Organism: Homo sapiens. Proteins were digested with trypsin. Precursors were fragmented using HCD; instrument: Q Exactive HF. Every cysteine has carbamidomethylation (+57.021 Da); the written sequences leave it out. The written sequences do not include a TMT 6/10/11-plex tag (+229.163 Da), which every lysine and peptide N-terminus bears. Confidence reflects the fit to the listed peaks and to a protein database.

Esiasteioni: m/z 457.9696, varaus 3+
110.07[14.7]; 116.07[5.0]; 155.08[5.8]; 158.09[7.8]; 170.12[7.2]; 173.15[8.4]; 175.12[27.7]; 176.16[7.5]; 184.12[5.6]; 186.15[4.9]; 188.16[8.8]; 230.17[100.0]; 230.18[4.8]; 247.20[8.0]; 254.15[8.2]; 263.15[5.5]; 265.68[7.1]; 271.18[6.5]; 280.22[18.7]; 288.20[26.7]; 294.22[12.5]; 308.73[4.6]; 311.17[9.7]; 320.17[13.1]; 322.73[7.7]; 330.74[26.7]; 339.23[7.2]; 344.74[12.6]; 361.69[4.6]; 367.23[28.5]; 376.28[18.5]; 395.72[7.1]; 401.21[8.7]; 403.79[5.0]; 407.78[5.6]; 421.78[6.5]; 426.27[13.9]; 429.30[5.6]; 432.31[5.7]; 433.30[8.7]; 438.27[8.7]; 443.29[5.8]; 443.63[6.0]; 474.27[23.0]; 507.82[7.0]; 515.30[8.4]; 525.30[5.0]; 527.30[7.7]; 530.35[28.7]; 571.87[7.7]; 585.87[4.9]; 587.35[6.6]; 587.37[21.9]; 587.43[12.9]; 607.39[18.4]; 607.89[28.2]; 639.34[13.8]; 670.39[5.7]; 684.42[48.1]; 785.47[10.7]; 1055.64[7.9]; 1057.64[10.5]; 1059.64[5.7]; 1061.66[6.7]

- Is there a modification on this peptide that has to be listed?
  No modification to report.

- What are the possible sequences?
  KTPGPGK
Match probability: 99%
Other contenders: none close

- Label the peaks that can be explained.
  {"376.28": "y1", "433.30": "y2", "530.35": "y3", "265.68": "y3^2", "587.37": "y4", "684.42": "y5", "785.47": "y6", "587.43": "b1", "294.22": "b1^2", "344.74": "b2^2", "421.78": "b4^2", "230.17": "tag ion"}
Looks chimeric with: HASNM[Oxidation]LGELR (3+), giving y1 175.12, y2 288.20, b2 438.27, y4 474.27, b3 525.30, y5 587.35, b4 639.34